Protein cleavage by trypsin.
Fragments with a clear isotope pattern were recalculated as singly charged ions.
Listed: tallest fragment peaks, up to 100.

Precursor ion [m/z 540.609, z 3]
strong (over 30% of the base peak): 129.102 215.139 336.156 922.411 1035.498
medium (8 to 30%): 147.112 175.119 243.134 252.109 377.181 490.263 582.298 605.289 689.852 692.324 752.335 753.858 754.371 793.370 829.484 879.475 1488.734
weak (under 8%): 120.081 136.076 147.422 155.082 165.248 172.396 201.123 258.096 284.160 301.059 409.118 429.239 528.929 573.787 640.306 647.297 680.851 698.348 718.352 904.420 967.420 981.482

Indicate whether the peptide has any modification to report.
No.

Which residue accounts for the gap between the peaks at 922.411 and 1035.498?
For a gap of 113.087, the match is leucine or isoleucine (L/I), with residue mass 113.084.

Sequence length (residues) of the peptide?
Its length is 14 residues.

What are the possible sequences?
  LEDVKIETSDISDR [very high]

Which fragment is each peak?
y9 1035.498, y8 922.411, a2 215.139, y10++ 582.298, y4 490.263, y3 377.181, y7 793.370, y1 175.119, b2 243.134, y5 605.289, y6 692.324, y10-NH3++ 573.787, IS internal 201.123, b5-H2O++ 284.160

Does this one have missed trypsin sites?
1 missed, following K5.

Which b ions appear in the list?
b2.

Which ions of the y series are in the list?
y1, y3, y4, y5, y6, y7, y8, y9 and y10.

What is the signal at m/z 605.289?
The ion at m/z 605.289 is y5, corresponding to the last 5 residues (DISDR), charge 1+.